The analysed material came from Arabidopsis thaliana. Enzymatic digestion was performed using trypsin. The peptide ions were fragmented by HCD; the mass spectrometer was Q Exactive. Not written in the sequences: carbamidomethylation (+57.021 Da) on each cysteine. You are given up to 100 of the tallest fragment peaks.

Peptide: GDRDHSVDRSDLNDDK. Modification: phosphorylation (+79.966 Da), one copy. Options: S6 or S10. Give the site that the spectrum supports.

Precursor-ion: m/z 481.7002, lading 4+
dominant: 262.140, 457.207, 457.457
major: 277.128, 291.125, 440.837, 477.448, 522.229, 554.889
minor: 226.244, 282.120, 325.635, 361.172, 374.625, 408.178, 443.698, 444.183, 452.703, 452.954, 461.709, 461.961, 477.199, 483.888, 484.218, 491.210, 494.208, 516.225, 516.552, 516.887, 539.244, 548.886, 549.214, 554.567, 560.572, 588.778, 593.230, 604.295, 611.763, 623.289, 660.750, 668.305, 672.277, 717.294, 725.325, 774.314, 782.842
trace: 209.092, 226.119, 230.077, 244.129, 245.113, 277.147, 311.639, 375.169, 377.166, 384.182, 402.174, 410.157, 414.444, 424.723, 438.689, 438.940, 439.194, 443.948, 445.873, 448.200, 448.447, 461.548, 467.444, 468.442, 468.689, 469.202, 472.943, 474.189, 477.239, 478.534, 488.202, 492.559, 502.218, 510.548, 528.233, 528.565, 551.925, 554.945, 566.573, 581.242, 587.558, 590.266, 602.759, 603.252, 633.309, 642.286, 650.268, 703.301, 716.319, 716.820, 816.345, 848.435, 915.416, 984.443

The evidence from b6++ at 374.625, y9++ at 539.244 and y10++ at 588.778 fits S6 and not S10. The site is S6, and the peptide is written GDRDHS[+79.9663]VDRSDLNDDK.

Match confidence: 0.99
Explained peaks:
230.077 → internal-ND
244.129 → y2-H2O
245.113 → y2-NH3
262.140 → y2
282.120 → b5-H2O++
291.125 → b5++
325.635 → b6-H3PO4++
374.625 → b6++
375.169 → b7-H3PO4++
377.166 → y3
438.689 → y14++++
438.940 → y14++++ 13C
439.194 → y14++++ 13C2
440.837 → b11+++
444.183 → b4
457.207 → prec-H3PO4++++
457.457 → prec-H3PO4++++ 13C
467.444 → y15++++
477.199 → prec-H2O++++
477.448 → prec-NH3++++
478.534 → b12+++
491.210 → y4
494.208 → y12+++
539.244 → y9++
554.889 → b14+++
581.242 → b5
588.778 → y10++
593.230 → b15+++
604.295 → y5
611.763 → b11-H3PO4++
623.289 → y11-H3PO4++
650.268 → b6-H3PO4
660.750 → b11++
668.305 → b12-H3PO4++
672.277 → y11++
717.294 → b12++
725.325 → b13-H3PO4++
774.314 → b13++
782.842 → b14-H3PO4++